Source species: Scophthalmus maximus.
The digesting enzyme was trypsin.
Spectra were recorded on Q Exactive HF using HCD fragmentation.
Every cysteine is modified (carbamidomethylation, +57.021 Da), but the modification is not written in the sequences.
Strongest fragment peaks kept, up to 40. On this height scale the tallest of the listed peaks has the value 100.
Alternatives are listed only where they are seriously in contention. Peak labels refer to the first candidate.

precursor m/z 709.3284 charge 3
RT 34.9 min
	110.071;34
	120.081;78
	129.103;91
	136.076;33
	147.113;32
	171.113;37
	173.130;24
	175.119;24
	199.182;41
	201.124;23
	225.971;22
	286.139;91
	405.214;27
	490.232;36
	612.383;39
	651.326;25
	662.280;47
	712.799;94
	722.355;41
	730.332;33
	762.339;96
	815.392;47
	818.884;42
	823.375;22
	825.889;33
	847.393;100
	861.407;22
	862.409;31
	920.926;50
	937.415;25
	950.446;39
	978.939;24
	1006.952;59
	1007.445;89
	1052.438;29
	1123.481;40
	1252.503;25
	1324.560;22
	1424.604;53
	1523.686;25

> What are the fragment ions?
y1 175.119 | y7 937.415 | y8 1052.438 | y9 1123.481 | y11++ 662.280 | y12 1424.604 | y12++ 712.799 | y13 1523.686 | y13++ 762.339 | y14++ 818.884 | y15++ 847.393 | y16++ 920.926 | y18++ 1006.952 | b2 171.113 | b3 286.139 | b5 490.232 | y15-CH4SO++ 815.392 | int(VT-CO) 173.130 | int(VT) 201.124 | Imm-F 120.081 | y18++ M+1 1007.445

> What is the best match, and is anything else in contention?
{"IGDFGLVTAEADDENKM[+15.9949]ER": "99%"}

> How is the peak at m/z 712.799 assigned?
The peak at m/z 712.799 comes from y12++, that is, the last 12 residues (TAEADDENKMER), charge 2+.

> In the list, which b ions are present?
b2, b3 and b5.

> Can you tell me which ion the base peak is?
The ion y15++ gives the peak at m/z 847.393; it corresponds to the last 15 residues (GLVTAEADDENKMER), charge 2+.